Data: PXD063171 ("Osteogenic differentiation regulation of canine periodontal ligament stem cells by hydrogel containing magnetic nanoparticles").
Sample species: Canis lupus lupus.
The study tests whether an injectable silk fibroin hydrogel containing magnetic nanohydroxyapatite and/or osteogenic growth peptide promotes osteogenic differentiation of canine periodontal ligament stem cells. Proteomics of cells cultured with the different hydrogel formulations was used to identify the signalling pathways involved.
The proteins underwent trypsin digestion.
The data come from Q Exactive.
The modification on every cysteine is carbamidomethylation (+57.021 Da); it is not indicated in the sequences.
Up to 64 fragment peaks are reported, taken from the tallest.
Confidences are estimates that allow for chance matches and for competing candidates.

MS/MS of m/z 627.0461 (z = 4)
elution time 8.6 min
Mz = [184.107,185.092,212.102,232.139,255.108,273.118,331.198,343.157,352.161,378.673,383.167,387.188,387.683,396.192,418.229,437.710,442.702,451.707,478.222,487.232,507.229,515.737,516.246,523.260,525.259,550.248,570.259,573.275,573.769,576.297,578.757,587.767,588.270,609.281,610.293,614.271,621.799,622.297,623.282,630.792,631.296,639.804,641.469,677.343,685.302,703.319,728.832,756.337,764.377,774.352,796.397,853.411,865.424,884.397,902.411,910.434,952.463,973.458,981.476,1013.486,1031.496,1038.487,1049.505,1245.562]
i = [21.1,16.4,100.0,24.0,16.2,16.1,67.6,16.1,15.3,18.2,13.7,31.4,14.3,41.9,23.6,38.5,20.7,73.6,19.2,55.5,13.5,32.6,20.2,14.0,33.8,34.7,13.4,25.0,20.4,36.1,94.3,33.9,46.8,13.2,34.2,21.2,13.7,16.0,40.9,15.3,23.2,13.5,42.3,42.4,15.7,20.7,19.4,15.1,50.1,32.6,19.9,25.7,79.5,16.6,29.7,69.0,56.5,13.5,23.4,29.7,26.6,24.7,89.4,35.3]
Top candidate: EHAHIDAQAGSGAPNPSTSTSASPSK
Estimated probability: 99%
Modified residues: none
Formula: C102H161N33O41
Calculated mass: 2504.1528 Da
Share of listed intensity explained: 73%
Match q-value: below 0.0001
Taxon: Canis lupus
Observed mass: 2504.155 Da
Order taken from the database: E1-D6, S11-G12, P14-N15, S21-A22, P24-K26
Peak assignments: int PN-CO = 184.107, int PS = 185.092, int PN = 212.102, int AGSG = 273.118, y3+ = 331.198, b6-H2O++ = 343.157, b6++ = 352.161, b7-H2O++ = 378.673, b7++ = 387.683, y4+ = 418.229, b8-H2O++ = 442.702, b8++ = 451.707, b9-H2O++ = 478.222, b9++ = 487.232, b10-NH3++ = 507.229, b10++ = 515.737, y11++ = 525.259, b11-H2O++ = 550.248, y12-H2O++ = 573.275, y12-NH3++ = 573.769, y6+ = 576.297, b12-H2O++ = 578.757, b12++ = 587.767, b12++ isotope = 588.270, b13-H2O++ = 614.271, y13-H2O++ = 621.799, y13-NH3++ = 622.297, b13++ = 623.282, y7+ = 677.343, b6-H2O+ = 685.302, b6+ = 703.319, b15++ = 728.832, b7-H2O+ = 756.337, y8+ = 764.377, b7+ = 774.352, y9+ = 865.424, b8-H2O+ = 884.397, b8+ = 902.411, y10+ = 952.463, b9+ = 973.458, y11-H2O+ = 1031.496, y11+ = 1049.505, b13+ = 1245.562